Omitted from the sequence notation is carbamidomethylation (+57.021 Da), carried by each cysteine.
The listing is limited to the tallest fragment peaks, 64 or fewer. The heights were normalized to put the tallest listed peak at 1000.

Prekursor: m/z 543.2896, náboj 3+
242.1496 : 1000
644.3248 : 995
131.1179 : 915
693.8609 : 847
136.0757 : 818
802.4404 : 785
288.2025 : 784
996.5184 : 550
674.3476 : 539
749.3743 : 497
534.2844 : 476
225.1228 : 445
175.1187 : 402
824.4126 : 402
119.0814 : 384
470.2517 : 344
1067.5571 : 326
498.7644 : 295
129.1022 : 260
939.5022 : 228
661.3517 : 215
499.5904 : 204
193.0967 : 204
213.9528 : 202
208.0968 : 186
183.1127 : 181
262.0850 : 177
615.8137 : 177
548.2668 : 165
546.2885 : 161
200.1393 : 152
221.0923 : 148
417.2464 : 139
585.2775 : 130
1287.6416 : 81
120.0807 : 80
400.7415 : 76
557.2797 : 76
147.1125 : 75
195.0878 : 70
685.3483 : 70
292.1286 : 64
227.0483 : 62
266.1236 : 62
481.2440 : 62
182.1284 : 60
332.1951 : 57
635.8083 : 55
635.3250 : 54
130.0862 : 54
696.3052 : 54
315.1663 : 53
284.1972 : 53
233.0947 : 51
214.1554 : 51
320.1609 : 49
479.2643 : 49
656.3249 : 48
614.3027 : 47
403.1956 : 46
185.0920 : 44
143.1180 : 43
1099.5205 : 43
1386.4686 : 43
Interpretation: LQVGYAGHKQEELR
Assignment confidence: very high, 99%
Elemental formula: C71H114N22O22
Calculated monoisotopic mass: 1626.8478 Da
Explained intensity: 69%
Backbone bonds with an ion: 12 of 13
Protein: Uncharacterized protein (DPMN_099605, A0A9D4R7D9)
Species: Dreissena polymorpha
Order not fixed by the main ion series: L1-Q2
Fragment assignments: 136.0757 -> imm Y, 175.1187 -> y_1, 193.0967 -> internal GY-CO, 195.0878 -> internal GH, 214.1554 -> a_2, 221.0923 -> internal GY, 225.1228 -> b_2-NH3, 242.1496 -> b_2, 266.1236 -> internal AGH, 288.2025 -> y_2, 292.1286 -> internal GYA, 320.1609 -> internal VGY, 417.2464 -> y_3, 470.2517 -> y_7 2+, 498.7644 -> y_8 2+, 534.2844 -> y_9 2+, 546.2885 -> y_4, 615.8137 -> y_10 2+, 635.3250 -> y_11-H2O 2+, 635.8083 -> y_11-NH3 2+, 644.3248 -> y_11 2+, 674.3476 -> y_5, 685.3483 -> y_12-NH3 2+, 693.8609 -> y_12 2+, 749.3743 -> y_13-NH3 2+, 802.4404 -> y_6, 939.5022 -> y_7, 996.5184 -> y_8, 1067.5571 -> y_9, 1287.6416 -> y_11

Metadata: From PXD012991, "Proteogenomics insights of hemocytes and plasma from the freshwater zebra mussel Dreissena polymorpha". The biological source of the sample is Dreissena polymorpha. Digestion was done with trypsin. Recorded on Q Exactive.